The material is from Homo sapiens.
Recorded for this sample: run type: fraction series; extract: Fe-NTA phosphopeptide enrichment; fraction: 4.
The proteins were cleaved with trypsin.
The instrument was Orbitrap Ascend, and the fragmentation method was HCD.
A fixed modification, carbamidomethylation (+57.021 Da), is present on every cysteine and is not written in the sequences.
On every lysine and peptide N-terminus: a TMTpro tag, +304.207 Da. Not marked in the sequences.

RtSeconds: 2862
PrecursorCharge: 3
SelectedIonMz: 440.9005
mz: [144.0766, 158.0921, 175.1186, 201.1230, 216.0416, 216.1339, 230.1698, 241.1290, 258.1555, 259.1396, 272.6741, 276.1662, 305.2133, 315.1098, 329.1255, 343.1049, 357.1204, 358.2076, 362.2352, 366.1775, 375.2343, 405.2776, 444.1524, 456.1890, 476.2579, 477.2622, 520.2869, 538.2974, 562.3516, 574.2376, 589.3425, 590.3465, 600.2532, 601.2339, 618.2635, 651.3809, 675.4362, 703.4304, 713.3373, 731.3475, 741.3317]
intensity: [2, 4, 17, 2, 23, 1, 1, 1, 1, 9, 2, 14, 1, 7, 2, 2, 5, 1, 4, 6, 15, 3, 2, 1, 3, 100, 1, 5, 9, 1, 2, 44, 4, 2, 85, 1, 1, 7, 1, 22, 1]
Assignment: GDIIY[Phospho]VTR
ID confidence: 0.99
Lower-ranked matches: nothing close
Modified residues: phosphorylation on Y5 | Calculated monoisotopic mass: 1319.6811 Da | Precursor mass error: -1.1 ppm | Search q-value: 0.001 | From protein: Rho guanine nucleotide exchange factor 6 (ARHGEF6, Q15052) | Precursor neutral mass: 1319.680 Da
Peak assignments: 477.2622 b2 | 618.2635 y4 | 590.3465 b3 | 216.0416 Imm-Y(ph) | 731.3475 y5 | 175.1186 y1 | 375.2343 y3 | 276.1662 y2 | 259.1396 y2-NH3 | 562.3516 a3 | 315.1098 int(Y[Phospho]V-CO) | 703.4304 b4 | 366.1775 y5++ | 357.1204 int(IY[Phospho]) | 362.2352 b1 | 600.2532 y4-H2O | 158.0921 y1-NH3 | 343.1049 int(Y[Phospho]V) | 201.1230 int(VT) | 329.1255 int(IY[Phospho]-CO) | 601.2339 y4-NH3 | 444.1524 int(Y[Phospho]VT) | 305.2133 whole tag | 358.2076 y3-NH3 | 675.4362 a4 | 456.1890 int(IY[Phospho]V) | 258.1555 y2-H2O | 713.3373 y5-H2O